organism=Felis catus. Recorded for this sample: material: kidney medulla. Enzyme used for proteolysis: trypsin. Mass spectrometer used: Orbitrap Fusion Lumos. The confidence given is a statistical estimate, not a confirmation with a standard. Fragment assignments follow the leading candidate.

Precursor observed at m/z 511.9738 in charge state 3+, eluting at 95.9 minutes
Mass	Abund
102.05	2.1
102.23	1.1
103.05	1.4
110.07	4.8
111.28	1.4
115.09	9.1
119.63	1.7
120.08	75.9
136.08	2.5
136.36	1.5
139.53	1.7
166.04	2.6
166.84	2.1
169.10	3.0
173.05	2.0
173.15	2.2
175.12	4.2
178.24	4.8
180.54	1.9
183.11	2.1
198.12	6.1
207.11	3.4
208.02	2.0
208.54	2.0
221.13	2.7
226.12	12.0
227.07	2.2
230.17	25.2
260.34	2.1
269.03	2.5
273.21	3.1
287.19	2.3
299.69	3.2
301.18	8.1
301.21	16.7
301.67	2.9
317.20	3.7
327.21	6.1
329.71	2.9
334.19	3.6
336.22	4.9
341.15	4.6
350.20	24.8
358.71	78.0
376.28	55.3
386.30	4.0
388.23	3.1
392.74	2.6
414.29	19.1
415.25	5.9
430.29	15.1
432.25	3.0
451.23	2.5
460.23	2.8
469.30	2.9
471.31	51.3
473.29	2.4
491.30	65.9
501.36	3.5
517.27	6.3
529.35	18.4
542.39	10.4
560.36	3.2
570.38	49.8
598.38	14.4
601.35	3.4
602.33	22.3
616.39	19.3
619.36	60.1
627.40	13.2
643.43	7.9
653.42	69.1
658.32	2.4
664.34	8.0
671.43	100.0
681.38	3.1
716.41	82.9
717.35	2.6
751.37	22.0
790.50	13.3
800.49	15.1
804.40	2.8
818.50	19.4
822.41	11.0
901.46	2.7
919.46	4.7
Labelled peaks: 120.08 = immonium F, 198.12 = internal PQ-CO, 226.12 = internal PQ, 230.17 = whole tag, 273.21 = a1, 301.18 = y3-H2O++, 301.21 = b1, 301.67 = y3-NH3++, 341.15 = internal PQD, 350.20 = y4-NH3++, 358.71 = y4++, 376.28 = y1, 386.30 = a2, 414.29 = b2, 432.25 = y5++, 471.31 = b3, 473.29 = y2-H2O, 491.30 = y2, 542.39 = a4, 570.38 = b4, 601.35 = y3-H2O, 602.33 = y3-NH3, 619.36 = y3, 643.43 = a5, 653.42 = b5-H2O, 671.43 = b5, 716.41 = y4, 790.50 = a6, 800.49 = b6-H2O, 818.50 = b6
Proposed sequence: [TMT6plex]-AIGVTFPQDK[TMT6plex]
How sure: 99%
Not ruled out: -
Matched intensity: 77% | Bonds covered: 9 of 9 | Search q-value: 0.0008 | Protein: Trans-1,2-dihydrobenzene-1,2-diol dehydrogenase (BAX, A0ABI7Y8B6) | Taxon: Felis catus